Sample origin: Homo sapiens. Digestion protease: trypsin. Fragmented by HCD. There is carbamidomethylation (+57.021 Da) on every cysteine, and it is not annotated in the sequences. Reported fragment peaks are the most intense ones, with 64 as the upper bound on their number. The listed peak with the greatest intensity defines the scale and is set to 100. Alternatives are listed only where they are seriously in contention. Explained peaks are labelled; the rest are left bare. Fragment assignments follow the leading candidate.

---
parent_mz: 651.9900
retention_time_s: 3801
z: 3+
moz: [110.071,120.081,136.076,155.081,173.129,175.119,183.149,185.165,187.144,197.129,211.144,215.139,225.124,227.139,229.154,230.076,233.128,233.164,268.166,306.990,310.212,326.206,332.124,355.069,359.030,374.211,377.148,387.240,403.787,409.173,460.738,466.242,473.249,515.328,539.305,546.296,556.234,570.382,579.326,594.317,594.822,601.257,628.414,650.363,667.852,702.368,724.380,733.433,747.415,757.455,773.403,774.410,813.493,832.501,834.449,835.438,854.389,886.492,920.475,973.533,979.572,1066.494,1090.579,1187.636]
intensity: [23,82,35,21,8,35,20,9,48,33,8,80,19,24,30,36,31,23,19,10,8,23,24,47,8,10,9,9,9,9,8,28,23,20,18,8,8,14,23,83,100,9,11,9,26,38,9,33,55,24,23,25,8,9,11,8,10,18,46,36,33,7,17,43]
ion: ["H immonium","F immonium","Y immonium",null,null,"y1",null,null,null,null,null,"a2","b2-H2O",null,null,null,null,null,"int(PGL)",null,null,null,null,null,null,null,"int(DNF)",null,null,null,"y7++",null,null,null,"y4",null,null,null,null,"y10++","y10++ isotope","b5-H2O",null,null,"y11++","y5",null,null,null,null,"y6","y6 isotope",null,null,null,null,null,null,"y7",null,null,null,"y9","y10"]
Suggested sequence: EIDNFFPGLFAYHNIR at M+1, probability 80%; or EIDN[Deamidated]FFPGLFAYHNIR, probability 10%